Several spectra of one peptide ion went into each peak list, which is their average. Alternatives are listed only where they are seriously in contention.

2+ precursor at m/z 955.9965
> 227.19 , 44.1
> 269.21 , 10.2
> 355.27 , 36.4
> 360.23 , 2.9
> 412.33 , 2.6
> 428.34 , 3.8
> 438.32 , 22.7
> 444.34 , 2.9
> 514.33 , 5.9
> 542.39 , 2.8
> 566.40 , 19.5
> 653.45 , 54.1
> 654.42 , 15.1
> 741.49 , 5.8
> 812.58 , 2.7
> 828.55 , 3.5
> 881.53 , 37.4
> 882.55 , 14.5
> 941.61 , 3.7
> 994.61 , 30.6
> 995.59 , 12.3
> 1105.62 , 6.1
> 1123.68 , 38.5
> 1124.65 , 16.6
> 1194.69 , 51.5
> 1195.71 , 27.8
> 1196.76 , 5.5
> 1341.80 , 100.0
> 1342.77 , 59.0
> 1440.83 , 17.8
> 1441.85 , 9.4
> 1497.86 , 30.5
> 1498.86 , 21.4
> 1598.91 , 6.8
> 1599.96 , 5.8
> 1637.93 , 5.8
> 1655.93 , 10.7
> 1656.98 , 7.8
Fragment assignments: 566.40 (y_4) | 653.45 (y_5 +S) | 881.53 (y_7 +LD) | 994.61 (y_8 +I) | 1123.68 (y_9 +E) | 1194.69 (y_10 +A) | 1341.80 (y_11 +F) | 1440.83 (y_12 +V) | 1497.86 (y_13 +G) | 1598.91 (y_14 +T) | 1655.93 (y_15 +G) | 828.55 (y_15^2) | 1105.62 (y_9-18) | 1637.93 (y_15-18) | 542.39 (a_7) | 654.42 (y_5+i) | 882.55 (y_7+i) | 995.59 (y_8+i) | 1124.65 (y_9+i) | 1195.71 (y_10+i) | 1342.77 (y_11+i) | 1441.85 (y_12+i) | 1498.86 (y_13+i) | 1599.96 (y_14+i) | 1656.98 (y_15+i)
Peptide call: ALAGTGVFAEILDSEVYR
Conf.: very strong, 99%
Modifications: none
Formula: C86H135N21O28
Theoretical neutral mass: 1909.9785 Da
Bonds covered: 11 of 17
Stretches of unproven order: A1-A3, L12-D13, E15-R18

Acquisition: The origin of the sample is Zea mays. The experiment used HCD for fragmentation. MS2 resolution: low (0.5 m/z tolerance).